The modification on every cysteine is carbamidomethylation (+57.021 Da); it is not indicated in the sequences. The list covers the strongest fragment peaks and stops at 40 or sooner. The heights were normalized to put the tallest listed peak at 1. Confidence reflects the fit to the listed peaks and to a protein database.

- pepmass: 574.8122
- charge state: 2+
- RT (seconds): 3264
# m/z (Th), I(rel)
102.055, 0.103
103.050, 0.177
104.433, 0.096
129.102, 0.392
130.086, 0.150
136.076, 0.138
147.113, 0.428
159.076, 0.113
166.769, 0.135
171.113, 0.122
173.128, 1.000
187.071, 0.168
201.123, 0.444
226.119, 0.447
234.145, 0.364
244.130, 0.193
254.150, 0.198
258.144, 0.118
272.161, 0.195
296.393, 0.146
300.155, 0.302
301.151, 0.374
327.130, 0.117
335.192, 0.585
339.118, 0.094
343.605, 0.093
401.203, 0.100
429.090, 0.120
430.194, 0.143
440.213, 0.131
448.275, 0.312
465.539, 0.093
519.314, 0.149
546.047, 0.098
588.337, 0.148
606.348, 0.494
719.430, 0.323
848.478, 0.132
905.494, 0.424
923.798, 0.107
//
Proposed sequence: [+43.0058]-SLGEISALTSK
Confidence: very strong, 99%
Elemental formula: C48H85N13O19; Calculated monoisotopic mass: 1147.6085 Da; From protein: Vinculin (VCL, P18206); Protein positions: 434-444
Interpreted peaks:
m/z 147.113: y1
m/z 234.145: y2
m/z 335.192: y3
m/z 448.275: y4
m/z 519.314: y5
m/z 606.348: y6
m/z 719.430: y7
m/z 848.478: y8
m/z 905.494: y9
m/z 244.130: b2
m/z 301.151: b3
m/z 430.194: b4
m/z 129.102: y1-18
m/z 130.086: y1-17
m/z 588.337: y6-18
m/z 226.119: b2-18
m/z 103.050: a1
m/z 159.076: internal-SA
m/z 171.113: internal-LG
m/z 173.128: internal-IS-28
m/z 187.071: internal-GE
m/z 201.123: internal-IS
m/z 254.150: internal-ISA-18
m/z 272.161: internal-ISA
m/z 300.155: internal-LGE
m/z 401.203: internal-EISA
m/z 102.055: E immonium

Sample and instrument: In terms of species, the sample is from Homo sapiens. Sample conditions: clinical group: histologically normal; time: adult; material: platelets; extract: basic reversed-phase peptide fractionation; method: basic reversed-phase fractionation, LTQ Orbitrap Velos; fraction: 10. Protease for the digest: trypsin. MS2 fragmentation method: HCD.